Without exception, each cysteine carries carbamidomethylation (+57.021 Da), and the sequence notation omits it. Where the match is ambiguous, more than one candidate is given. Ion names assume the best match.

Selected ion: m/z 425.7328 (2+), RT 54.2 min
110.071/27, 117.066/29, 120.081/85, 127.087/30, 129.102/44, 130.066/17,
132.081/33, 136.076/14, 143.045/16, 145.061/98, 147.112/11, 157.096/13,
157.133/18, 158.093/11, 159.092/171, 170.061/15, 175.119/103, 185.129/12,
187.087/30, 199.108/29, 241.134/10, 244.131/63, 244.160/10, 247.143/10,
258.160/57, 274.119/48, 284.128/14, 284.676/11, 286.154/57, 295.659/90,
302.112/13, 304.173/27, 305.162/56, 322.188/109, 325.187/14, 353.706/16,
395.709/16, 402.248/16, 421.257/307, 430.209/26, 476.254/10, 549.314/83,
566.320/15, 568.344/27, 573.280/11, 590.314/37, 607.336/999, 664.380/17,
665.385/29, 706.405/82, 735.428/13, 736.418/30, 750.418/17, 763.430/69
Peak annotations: 607.34 -> y(4), 421.26 -> y(3), 159.09 -> immonium W, 322.19 -> y(2), 175.12 -> y(1), 145.06 -> b(2), 295.66 -> y(4)-NH3++, 120.08 -> immonium F, 706.41 -> y(5), 763.43 -> y(6), 244.13 -> b(3), 258.16 -> int(VW-CO), 286.15 -> int(VW), 305.16 -> y(2)-NH3, 129.10 -> int(GV-CO), 590.31 -> y(4)-NH3, 117.07 -> a(2), 304.17 -> y(4)++, 430.21 -> b(4), 353.71 -> y(5)++, 157.10 -> int(GV), 158.09 -> y(1)-NH3, 247.14 -> int(VF)
Peptide matches:
  SGVWVFR: 99%
Mods: none | Backbone bonds with an ion: 6 of 6 | Protein match: Elongation factor 1-gamma (Eef1g, Q9D8N0) | Residues: 372-378 | Protein's organism: Mus musculus | Termini: one end was not made by the enzyme

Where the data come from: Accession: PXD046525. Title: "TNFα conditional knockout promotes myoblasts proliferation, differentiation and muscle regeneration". Sample source (organism): Mus musculus. Digestion was done with trypsin. The instrument was Orbitrap Exploris 480, and the fragmentation method was HCD.